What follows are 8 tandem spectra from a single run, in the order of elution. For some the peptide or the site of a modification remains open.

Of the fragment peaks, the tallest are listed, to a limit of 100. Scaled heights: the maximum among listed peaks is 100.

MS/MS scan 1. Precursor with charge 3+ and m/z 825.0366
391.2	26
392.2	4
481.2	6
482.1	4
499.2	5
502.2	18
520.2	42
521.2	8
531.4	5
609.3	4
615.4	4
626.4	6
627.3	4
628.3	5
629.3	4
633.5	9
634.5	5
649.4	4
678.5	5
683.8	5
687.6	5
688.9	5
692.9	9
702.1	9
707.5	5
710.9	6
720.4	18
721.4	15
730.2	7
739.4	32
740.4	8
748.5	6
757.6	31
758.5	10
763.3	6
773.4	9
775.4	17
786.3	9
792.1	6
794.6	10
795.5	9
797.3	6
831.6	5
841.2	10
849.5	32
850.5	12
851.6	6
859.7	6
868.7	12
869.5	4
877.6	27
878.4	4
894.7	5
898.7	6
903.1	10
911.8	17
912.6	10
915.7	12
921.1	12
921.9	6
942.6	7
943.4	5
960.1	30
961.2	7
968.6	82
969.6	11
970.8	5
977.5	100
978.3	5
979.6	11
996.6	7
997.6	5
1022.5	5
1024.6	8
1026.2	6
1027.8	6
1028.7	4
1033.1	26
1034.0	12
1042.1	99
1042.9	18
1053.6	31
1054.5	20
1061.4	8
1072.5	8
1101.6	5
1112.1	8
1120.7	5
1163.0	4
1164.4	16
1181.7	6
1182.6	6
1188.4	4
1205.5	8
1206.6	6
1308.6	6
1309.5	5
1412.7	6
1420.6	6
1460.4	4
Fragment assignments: y3 +PFK = 391.2 | y4 +E = 520.2 | y5 +L = 633.5 | y6 +S = 720.4 | y7 +E = 849.5 | y8 +F = 996.6 | y9 +G = 1053.6 | y10 +Q = 1181.7 | y12(2+) +SS = 678.5 | y13 +G = 1412.7 | y14(2+) +T = 757.6 | y17(2+) +MGQ = 915.7 | y18(2+) +Q = 979.6 | b7 = 775.4 | b9 +GQ = 960.1 | b10 +T = 1061.4 | b12 +GS = 1205.5 | b14 +SQ = 1420.6 | b15(2+) +G = 739.4 | b17(2+) +FE = 877.6 | b18(2+) +S = 921.1 | b19(2+) +L = 977.5 | b20(2+) +E = 1042.1 | y4-H2O = 502.2 | y5-H2O = 615.4 | b14-H2O(2+) = 702.1 | b17-H2O(2+) = 868.7 | b18-H2O(2+) = 911.8 | b19-H2O(2+) = 968.6 | b20-H2O(2+) = 1033.1 | y3 M+1 = 392.2 | y4 M+1 = 521.2 | y7 M+1 = 850.5 | b9 M+1 = 961.2 | y8 M+1 = 997.6 | y9 M+1 = 1054.5 | b12 M+1 = 1206.6
Rank 1: TNN(+0.98)GQQMGQTGSSQGFESLEPFK (leaning) or TN(+0.98)NGQQMGQTGSSQGFESLEPFK (doubtful) or TNNGQ(+0.98)QMGQTGSSQGFESLEPFK (doubtful) or TNNGQQ(+0.98)MGQTGSSQGFESLEPFK (doubtful)
The doubt is over which residue is modified.
Observed mass: 2472.088 Da

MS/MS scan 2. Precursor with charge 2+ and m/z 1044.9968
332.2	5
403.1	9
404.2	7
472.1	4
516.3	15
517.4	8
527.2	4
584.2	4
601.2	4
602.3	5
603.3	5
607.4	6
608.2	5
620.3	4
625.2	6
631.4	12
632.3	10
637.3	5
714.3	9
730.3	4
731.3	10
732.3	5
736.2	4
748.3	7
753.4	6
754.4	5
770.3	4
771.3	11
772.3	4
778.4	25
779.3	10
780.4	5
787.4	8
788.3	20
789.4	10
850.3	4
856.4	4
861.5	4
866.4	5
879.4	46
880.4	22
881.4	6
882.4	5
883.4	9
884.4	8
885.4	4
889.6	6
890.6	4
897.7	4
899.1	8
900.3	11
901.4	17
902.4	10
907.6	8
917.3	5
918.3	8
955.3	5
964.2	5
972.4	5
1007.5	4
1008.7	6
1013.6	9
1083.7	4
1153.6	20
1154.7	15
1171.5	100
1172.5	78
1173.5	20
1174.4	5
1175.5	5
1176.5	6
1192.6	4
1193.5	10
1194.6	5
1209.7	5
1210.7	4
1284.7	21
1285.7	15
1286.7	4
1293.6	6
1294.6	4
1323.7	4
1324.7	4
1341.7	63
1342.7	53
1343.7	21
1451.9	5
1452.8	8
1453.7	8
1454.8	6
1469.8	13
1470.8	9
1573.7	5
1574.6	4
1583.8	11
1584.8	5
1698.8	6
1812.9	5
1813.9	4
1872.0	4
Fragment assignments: y3 +NAK = 332.2 | y4 +A = 403.1 | y5 +I = 516.3 | y6 +D = 631.4 | y7 +F = 778.4 | y8 +T = 879.4 | y10 +EY = 1171.5 | y11 +I = 1284.7 | y12 +G = 1341.7 | y13 +Q = 1469.8 | y14 +N = 1583.8 | y15 +N(+0.98) = 1698.8 | y16 +N = 1812.9 | b5 = 620.3 | b6 +Q = 748.3 | b8 +GI = 918.3 | b13 = 1573.7 | y8-H2O = 861.5 | y10-H2O = 1153.6 | y12-H2O = 1323.7 | y13-NH3 = 1452.8 | b5-H2O = 602.3 | b6-H2O = 730.3 | b6-NH3 = 731.3 | b7-H2O = 787.4 | b7-NH3 = 788.3 | b8-H2O = 900.3 | b8-NH3 = 901.4 | b10-H2O = 1192.6 | b10-NH3 = 1193.5 | b11-H2O = 1293.6 | b6-NH3 M+1 = 732.3 | y7 M+1 = 779.3 | b7-NH3 M+1 = 789.4 | y8 M+1 = 880.4 | b8-NH3 M+1 = 902.4 | y10-H2O M+1 = 1154.7 | y10 M+1 = 1172.5 | b10-NH3 M+1 = 1194.6 | y11 M+1 = 1285.7 | y12 M+1 = 1342.7 | y13-NH3 M+1 = 1453.7 | y13 M+1 = 1470.8 | b13 M+1 = 1574.6 | y14 M+1 = 1584.8 | y16 M+1 = 1813.9
Rank 1: YINN(+0.98)NQGIEYTFDIANAK (tentative) or YINNN(+0.98)QGIEYTFDIANAK (doubtful) or YIN(+0.98)NNQGIEYTFDIANAK (doubtful)
The doubt is over which residue is modified.
Observed mass: 2087.979 Da

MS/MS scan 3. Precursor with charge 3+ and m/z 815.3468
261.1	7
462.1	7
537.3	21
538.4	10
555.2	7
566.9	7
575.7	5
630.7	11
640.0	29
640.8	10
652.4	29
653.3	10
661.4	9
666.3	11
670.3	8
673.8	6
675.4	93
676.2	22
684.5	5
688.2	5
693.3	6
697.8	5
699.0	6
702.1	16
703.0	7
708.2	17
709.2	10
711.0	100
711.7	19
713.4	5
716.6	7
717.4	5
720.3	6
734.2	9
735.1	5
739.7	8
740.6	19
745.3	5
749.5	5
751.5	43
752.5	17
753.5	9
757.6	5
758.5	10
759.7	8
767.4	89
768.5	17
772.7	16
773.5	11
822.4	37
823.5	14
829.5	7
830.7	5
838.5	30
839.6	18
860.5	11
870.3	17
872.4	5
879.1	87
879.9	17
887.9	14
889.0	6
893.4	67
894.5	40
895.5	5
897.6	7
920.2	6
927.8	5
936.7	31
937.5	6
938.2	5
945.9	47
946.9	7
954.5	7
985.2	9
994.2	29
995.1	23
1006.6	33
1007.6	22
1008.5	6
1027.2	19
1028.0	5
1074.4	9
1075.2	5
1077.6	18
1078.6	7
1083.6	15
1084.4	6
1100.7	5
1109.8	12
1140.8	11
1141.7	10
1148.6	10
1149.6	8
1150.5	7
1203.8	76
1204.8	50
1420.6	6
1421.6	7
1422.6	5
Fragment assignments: nothing assigned
Rank 1: unassigned
Observed mass: 2443.019 Da

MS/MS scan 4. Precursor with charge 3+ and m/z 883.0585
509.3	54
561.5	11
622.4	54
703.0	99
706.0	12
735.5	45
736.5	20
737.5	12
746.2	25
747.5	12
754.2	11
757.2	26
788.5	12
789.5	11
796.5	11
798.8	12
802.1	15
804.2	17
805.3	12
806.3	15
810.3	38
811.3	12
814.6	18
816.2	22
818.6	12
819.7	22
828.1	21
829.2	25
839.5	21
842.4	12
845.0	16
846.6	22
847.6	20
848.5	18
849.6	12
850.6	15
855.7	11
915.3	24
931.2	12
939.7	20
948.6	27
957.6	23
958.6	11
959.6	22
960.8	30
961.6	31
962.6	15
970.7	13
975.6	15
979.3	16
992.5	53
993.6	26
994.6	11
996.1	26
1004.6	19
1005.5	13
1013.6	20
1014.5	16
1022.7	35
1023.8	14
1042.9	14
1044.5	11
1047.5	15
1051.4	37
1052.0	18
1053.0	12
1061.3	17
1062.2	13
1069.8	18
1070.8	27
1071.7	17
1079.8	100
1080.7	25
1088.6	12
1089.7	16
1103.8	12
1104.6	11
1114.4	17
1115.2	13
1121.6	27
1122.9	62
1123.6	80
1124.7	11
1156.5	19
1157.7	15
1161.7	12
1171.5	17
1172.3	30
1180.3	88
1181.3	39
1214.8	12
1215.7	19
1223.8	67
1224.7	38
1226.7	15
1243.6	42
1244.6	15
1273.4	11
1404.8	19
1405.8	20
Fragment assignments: nothing assigned
Rank 1: not identified
Observed mass: 2646.154 Da

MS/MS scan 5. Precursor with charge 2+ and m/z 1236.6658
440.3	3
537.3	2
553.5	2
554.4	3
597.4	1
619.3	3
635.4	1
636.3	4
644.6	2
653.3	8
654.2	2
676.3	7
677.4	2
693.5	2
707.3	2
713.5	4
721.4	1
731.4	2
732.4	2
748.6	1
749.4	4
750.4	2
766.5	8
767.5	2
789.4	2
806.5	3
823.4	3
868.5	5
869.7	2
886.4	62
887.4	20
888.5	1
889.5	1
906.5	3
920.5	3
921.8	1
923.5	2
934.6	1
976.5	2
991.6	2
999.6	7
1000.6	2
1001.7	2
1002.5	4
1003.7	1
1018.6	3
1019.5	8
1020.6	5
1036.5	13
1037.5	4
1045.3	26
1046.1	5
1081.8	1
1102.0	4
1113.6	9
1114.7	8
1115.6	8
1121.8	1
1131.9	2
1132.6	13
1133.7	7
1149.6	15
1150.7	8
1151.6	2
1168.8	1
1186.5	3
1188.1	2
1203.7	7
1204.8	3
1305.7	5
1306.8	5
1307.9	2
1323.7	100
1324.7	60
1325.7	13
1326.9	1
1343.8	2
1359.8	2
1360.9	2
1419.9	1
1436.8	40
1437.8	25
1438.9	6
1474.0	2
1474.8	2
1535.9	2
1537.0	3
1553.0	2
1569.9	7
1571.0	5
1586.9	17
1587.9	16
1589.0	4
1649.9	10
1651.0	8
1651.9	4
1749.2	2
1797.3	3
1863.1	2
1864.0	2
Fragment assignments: y5 = 619.3 | y6 +G = 676.3 | y7 +I = 789.4 | y8 +P = 886.4 | y9 +I = 999.6 | y10 +N = 1113.6 | y12 +PI = 1323.7 | y13 +L = 1436.8 | y15 +NV = 1649.9 | y17 +NV = 1863.1 | y19(2+) +PE = 1045.3 | b8 = 823.4 | b10 +NV = 1036.5 | b11 +L = 1149.6 | b13 +PI = 1359.8 | b15 +NI = 1586.9 | y8-H2O = 868.5 | y12-H2O = 1305.7 | y12-H2O(2+) = 653.3 | b8-NH3 = 806.5 | b9-NH3 = 920.5 | b10-H2O = 1018.6 | b10-NH3 = 1019.5 | b11-NH3 = 1132.6 | b15-NH3 = 1569.9 | y6 M+1 = 677.4 | y8 M+1 = 887.4 | y9 M+1 = 1000.6 | b10-NH3 M+1 = 1020.6 | b10 M+1 = 1037.5 | y10 M+1 = 1114.7 | b11-NH3 M+1 = 1133.7 | b11 M+1 = 1150.7 | y12 M+1 = 1324.7 | b13 M+1 = 1360.9 | y13 M+1 = 1437.8 | b15-NH3 M+1 = 1571.0 | b15 M+1 = 1587.9 | y15 M+1 = 1651.0 | y17 M+1 = 1864.0
Rank 1: GNVIPENVNVLPINIPIGTQFSH (confident)
Mass error: -0.1 ppm | Matched intensity: 76% | Observed mass: 2471.317 Da | Stretches of unproven order: G1-I4, P5-E6, N7-V8, N9-V10, P12-I13, T19-H23

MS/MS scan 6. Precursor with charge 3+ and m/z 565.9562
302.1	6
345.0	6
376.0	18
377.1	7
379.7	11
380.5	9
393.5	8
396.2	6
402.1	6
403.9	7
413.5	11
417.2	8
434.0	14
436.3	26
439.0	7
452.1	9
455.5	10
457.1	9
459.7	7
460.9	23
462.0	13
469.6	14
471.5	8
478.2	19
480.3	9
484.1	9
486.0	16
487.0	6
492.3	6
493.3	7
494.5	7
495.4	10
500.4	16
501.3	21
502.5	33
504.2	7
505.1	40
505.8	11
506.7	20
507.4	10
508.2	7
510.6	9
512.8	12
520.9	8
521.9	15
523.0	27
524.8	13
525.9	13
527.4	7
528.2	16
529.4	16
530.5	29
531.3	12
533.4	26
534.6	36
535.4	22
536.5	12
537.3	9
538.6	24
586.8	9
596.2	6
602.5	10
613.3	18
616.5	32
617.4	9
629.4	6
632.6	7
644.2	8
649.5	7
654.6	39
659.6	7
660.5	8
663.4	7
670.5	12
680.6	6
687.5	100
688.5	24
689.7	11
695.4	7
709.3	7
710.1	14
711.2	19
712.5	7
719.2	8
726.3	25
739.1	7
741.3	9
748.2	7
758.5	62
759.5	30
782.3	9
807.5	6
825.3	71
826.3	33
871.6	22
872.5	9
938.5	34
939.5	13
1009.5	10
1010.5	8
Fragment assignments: y4 = 502.5 | y5 +N = 616.5 | y6 +A = 687.5 | y7 +A = 758.5 | y7(2+) = 379.7 | y8 +L = 871.6 | y8(2+) = 436.3 | y9(2+) +V = 486.0 | b3 +N(+0.98)GE = 302.1 | b6 +NFY = 726.3 | b7 +V = 825.3 | b8 +L = 938.5 | b9 +A = 1009.5 | b9(2+) = 505.1 | b12(2+) +ANL = 654.6 | b6-NH3 = 709.3 | y5 M+1 = 617.4 | y6 M+1 = 688.5 | y7 M+1 = 759.5 | b7 M+1 = 826.3 | y8 M+1 = 872.5 | b8 M+1 = 939.5 | b9 M+1 = 1010.5
Rank 1: N(+0.98)GENFYVLAANLLEK (fairly confident) or NGEN(+0.98)FYVLAANLLEK (doubtful)
The doubt is over which residue is modified.
Mass error: -2.8 ppm | Matched intensity: 43% | Observed mass: 1694.847 Da | Stretches of unproven order: N1-E3, N4-Y6, L13-K15

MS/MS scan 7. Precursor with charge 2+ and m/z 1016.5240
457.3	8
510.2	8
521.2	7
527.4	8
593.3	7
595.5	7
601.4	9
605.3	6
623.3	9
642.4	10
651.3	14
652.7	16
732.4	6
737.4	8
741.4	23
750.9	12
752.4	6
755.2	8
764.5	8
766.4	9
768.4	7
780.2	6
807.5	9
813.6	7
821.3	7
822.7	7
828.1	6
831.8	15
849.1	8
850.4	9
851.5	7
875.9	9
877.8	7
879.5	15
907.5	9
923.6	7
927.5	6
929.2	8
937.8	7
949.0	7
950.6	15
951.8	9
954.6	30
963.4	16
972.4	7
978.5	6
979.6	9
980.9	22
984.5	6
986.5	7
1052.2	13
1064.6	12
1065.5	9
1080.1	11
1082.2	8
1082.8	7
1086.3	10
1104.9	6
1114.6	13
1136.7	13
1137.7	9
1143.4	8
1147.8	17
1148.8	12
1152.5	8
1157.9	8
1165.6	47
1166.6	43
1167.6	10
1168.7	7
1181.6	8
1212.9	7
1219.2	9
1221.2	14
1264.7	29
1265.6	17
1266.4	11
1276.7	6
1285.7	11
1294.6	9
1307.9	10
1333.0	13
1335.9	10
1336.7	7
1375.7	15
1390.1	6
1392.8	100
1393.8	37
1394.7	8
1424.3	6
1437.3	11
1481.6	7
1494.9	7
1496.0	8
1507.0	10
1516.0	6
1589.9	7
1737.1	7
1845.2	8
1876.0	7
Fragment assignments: y5 = 651.3 | y6 +D = 766.4 | y7 +L = 879.5 | y8 +A = 950.6 | y9 +N = 1064.6 | y10 +T = 1165.6 | y11 +V = 1264.7 | y13 +GA = 1392.8 | b5 = 527.4 | b8 +IGA = 768.4 | b11 +VTN = 1082.8 | b15 = 1494.9 | y13-NH3 = 1375.7 | b5-NH3 = 510.2 | b6-NH3 = 623.3 | b9-NH3 = 850.4 | b12-NH3 = 1136.7 | y9 M+1 = 1065.5 | b12-NH3 M+1 = 1137.7 | y10 M+1 = 1166.6 | y11 M+1 = 1265.6 | y13 M+1 = 1393.8 | b15 M+1 = 1496.0
Rank 1: IALN(+0.98)NIGAVTNALDLMMEK (tentative) or IALNN(+0.98)IGAVTNALDLMMEK (doubtful)
The doubt is over which residue is modified.
Observed mass: 2031.033 Da

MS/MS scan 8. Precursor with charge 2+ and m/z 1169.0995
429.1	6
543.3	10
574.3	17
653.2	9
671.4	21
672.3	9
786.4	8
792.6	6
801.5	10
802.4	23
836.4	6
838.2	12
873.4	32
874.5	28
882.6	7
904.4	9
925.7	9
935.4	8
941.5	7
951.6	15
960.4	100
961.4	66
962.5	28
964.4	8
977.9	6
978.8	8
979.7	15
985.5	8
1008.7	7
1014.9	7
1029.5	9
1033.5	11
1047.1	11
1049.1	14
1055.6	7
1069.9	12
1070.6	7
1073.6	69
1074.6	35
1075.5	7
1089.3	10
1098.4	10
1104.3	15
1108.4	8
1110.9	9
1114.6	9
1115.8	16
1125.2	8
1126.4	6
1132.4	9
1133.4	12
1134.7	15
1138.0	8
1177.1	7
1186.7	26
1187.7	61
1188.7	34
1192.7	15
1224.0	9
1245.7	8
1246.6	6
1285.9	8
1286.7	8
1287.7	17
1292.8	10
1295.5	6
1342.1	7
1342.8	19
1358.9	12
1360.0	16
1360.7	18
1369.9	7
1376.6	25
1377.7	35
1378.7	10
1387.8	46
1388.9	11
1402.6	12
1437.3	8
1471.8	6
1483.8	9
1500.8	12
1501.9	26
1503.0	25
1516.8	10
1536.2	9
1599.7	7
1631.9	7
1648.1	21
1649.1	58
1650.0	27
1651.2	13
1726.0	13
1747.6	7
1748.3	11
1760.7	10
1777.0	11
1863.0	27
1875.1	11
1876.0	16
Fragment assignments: y8 = 874.5 | y10 +IS = 1074.6 | y11 +L = 1187.7 | y12 +V = 1286.7 | y13 +T = 1387.8 | y14 +N = 1501.9 | y15 +F = 1649.1 | y17 +DV = 1863.0 | b8 = 836.4 | b13 = 1376.6 | b17 = 1777.0 | b18 +V = 1876.0 | y5-H2O = 543.3 | y7-NH3 = 786.4 | y13-H2O = 1369.9 | y14-H2O = 1483.8 | y15-NH3 = 1631.9 | b7-H2O = 671.4 | b10-H2O = 1033.5 | b12-H2O = 1245.7 | b15-H2O = 1516.8 | y10 M+1 = 1075.5 | y11 M+1 = 1188.7 | y13 M+1 = 1388.9 | y14 M+1 = 1503.0 | y15 M+1 = 1650.0
Rank 1: GSTTQDVFNTVLISALQ(+0.98)VEEGK (leaning)
Observed mass: 2336.184 Da

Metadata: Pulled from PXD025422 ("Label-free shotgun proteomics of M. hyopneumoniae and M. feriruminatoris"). The study's record names Mesomycoplasma hyopneumoniae 232 and Mycoplasma feriruminatoris. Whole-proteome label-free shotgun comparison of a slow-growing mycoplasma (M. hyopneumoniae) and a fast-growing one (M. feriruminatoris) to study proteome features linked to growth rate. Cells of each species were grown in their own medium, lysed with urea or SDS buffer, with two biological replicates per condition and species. Experimental condition: strain: 232; material: cells; medium: Hayflick medium without glucose with 0.5% sodium pyruvate; time: 48 h growth. Digested with trypsin. The peptide ions were fragmented by CID; the mass spectrometer was LTQ Orbitrap Velos. Fragment m/z values are accurate only to about 0.5.